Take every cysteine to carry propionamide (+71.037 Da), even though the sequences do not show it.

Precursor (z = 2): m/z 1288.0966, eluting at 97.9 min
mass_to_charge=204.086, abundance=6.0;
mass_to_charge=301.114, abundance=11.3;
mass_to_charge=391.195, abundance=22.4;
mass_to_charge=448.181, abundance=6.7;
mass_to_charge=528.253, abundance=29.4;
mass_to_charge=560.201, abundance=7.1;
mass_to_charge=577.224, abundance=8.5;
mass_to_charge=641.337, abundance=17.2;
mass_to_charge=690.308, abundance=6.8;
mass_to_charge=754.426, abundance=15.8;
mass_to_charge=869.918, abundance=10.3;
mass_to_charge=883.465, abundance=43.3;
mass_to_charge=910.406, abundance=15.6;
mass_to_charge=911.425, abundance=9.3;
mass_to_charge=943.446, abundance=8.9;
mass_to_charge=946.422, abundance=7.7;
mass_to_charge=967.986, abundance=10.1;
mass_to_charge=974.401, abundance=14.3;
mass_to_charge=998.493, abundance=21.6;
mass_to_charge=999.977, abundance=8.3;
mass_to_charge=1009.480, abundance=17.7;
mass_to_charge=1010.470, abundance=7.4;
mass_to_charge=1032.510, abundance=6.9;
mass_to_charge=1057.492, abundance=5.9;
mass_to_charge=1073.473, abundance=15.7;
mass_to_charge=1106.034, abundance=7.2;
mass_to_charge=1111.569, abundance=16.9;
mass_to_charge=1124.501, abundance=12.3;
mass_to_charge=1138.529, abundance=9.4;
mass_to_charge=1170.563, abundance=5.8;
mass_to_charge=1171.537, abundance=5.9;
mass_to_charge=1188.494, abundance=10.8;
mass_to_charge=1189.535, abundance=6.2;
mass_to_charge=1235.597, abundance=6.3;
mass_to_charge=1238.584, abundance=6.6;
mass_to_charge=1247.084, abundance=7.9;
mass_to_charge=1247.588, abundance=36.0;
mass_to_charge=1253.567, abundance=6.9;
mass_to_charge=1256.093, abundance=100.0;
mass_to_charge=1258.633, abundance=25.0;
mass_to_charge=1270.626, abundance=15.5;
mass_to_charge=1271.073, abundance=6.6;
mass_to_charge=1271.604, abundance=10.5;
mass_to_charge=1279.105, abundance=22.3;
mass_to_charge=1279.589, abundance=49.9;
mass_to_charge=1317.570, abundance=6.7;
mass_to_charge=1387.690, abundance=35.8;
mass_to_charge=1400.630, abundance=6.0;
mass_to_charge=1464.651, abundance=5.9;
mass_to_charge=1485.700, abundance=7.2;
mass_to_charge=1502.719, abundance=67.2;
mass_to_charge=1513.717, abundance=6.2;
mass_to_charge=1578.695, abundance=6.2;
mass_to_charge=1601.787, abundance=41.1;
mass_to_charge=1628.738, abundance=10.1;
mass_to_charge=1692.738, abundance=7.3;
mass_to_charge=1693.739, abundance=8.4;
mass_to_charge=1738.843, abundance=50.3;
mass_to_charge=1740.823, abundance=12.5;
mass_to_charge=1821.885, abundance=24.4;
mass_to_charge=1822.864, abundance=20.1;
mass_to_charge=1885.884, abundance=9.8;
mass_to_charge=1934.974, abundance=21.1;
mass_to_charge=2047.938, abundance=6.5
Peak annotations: 301.114 b3 | 391.195 y3 | 448.181 b4 | 528.253 y4 | 560.201 b5-NH3 | 577.224 b5 | 641.337 y5 | 690.308 b6 | 754.426 y6 | 869.918 y14^2 | 883.465 y7 | 910.406 b8-CH4SO | 943.446 y15^2 | 967.986 y16-CH4SO^2 | 974.401 b8 | 998.493 y8 | 999.977 y16^2 | 1009.480 b9-CH4SO | 1073.473 b9 | 1111.569 y9 | 1124.501 b10-CH4SO | 1188.494 b10 | 1256.093 p-CH4SO^2 | 1258.633 y10 | 1279.105 p-H2O^2 | 1279.589 p-NH3^2 | 1387.690 y11 | 1485.700 y12-NH3 | 1502.719 y12 | 1601.787 y13 | 1692.738 b14 | 1693.739 b14 13C | 1738.843 y14 | 1821.885 y15-CH4SO | 1885.884 y15 | 1934.974 y16-CH4SO | 2047.938 b17
Candidates:
#1 NGEFELM[Oxidation]HVDEFIDELLHSER (prob. 99%)
Calculated monoisotopic mass: 2574.1697 Da
Error: +3.5 ppm
Matched intensity: 77%
Cleavages seen: 16 of 20
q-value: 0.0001
From protein: Pre-mRNA-splicing factor 38A (PRPF38A, Q8NAV1)
Organism: Homo sapiens
Neutral mass: 2574.179 Da
Residues whose order the peaks leave open: N1-E3, S19-R21

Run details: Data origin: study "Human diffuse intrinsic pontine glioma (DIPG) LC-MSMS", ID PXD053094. Organism: Homo sapiens. Whole-cell lysates of DIPG cells immunoprecipitated with anti-Flag affinity gel, eluates run on SDS-PAGE, Coomassie-stained bands excised, in-gel digested and analysed by LC-MS/MS on a Q Exactive HF; database search against human UniProt at 1% FDR. Sample conditions: material: anti-Flag immunoprecipitate from whole-cell lysate; extract: Flag affinity pull-down, SDS-PAGE gel bands. The digesting enzyme was trypsin. Acquisition: HCD on Q Exactive HF.